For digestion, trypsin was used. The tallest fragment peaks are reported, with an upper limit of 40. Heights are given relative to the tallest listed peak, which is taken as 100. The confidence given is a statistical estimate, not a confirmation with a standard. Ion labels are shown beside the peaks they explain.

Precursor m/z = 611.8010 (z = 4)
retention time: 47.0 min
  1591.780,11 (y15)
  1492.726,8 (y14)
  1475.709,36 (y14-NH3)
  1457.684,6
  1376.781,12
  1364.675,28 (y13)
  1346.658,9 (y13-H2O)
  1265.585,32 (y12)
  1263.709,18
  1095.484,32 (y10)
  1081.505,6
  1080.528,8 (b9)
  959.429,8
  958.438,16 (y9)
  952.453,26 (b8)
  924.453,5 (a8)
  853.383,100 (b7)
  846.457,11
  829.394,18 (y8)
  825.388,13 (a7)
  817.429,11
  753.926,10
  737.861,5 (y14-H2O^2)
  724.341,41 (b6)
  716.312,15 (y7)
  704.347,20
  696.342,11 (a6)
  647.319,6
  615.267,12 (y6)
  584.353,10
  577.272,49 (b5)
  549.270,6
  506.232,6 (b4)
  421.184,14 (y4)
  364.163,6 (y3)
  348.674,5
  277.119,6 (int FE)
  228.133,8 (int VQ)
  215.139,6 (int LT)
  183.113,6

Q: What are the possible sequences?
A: YRDAAFEVQVGLHELTGHGC[+57.0215]GK
Estimated probability: 99%
Also possible: none in contention

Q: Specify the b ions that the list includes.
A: b4, b5, b6, b7, b8 and b9.

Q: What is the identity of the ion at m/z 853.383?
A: Peak m/z 853.383 -> b7: the first 7 residues (YRDAAFE), charge 1+.

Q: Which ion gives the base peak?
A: m/z 853.383 is b7: the first 7 residues (YRDAAFE), charge 1+.